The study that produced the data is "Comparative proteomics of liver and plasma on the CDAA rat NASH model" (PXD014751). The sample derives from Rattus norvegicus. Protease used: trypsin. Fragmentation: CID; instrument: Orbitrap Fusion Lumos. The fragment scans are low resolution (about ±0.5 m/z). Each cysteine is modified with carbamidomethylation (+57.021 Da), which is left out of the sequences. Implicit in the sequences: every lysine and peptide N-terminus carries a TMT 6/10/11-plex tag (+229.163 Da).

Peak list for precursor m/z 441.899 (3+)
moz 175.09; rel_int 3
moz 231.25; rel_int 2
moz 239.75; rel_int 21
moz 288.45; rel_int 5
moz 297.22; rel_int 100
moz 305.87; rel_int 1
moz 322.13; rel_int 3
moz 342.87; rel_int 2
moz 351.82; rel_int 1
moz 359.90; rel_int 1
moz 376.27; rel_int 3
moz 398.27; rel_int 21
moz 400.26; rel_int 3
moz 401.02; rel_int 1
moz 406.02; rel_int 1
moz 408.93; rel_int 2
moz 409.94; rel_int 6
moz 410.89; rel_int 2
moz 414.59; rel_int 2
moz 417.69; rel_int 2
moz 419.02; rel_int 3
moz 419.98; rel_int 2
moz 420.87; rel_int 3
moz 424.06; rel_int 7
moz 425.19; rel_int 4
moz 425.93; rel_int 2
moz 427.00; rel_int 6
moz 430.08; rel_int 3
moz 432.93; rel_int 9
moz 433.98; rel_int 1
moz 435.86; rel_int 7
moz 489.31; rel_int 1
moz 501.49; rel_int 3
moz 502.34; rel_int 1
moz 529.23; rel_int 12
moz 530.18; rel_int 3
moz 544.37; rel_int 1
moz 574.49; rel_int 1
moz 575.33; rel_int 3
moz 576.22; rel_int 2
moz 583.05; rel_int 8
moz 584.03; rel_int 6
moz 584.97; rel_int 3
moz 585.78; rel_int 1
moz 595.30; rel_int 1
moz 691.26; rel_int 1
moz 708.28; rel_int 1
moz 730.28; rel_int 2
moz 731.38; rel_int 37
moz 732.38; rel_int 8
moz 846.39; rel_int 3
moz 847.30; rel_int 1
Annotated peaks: 175.09 [y1], 239.75 [y3^2], 297.22 [y4^2], 322.13 [y2], 398.27 [y6^2], 400.26 [b2], 529.23 [b3], 530.18 [b3+i], 708.28 [y5], 731.38 [b5], 732.38 [b5+i], 846.39 [b6], 847.30 [b6+i]
Interpretation: GLESDDRFR
Confidence: almost certain, 99%
Next best: none
Molecular formula: C53[13C]4H91N16[15N]O19 | Intensity explained: 65% | Backbone bonds with an ion: 7 of 8 | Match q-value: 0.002 | From protein: Peroxiredoxin-4 (Prdx4, Q9Z0V5) | Neutral mass: 1322.675 Da | Residues the ladder does not order: G1-L2